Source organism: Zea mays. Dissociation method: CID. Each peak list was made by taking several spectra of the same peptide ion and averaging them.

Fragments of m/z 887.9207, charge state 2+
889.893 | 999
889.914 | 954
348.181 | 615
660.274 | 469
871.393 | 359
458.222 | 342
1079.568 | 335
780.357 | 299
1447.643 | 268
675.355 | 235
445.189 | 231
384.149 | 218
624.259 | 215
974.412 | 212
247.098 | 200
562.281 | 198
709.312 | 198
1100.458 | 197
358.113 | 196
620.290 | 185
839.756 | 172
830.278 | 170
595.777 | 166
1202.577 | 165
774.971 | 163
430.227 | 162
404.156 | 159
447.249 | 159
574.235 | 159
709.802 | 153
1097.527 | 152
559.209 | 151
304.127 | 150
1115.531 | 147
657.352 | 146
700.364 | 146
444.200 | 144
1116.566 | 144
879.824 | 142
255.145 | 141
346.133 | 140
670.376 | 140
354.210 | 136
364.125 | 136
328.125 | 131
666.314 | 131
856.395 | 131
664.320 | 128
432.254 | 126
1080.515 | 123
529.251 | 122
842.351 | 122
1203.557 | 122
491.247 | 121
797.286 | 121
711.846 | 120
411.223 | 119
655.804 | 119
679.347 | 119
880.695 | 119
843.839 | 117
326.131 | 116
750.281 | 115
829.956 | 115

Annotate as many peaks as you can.
348.181 = y3 +SNK | 447.249 = y4 +V | 562.281 = y5 +D | 675.355 = y6 +I | 1115.531 = y10 | 1202.577 = y11 +S | 780.357 = y14 2+ +LED | 458.222 = b4 | 660.274 = b6 +DS | 856.395 = b8 +PV | 1100.458 = b10 +DE | 430.227 = y4-NH3 | 657.352 = y6-H2O | 1097.527 = y10-H2O | 445.189 = int. LEDS

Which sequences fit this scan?
SQLEDSPVDEIDVSNK [firm]

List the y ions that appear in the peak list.
y3, y4, y5, y6, y10, y11 and y14.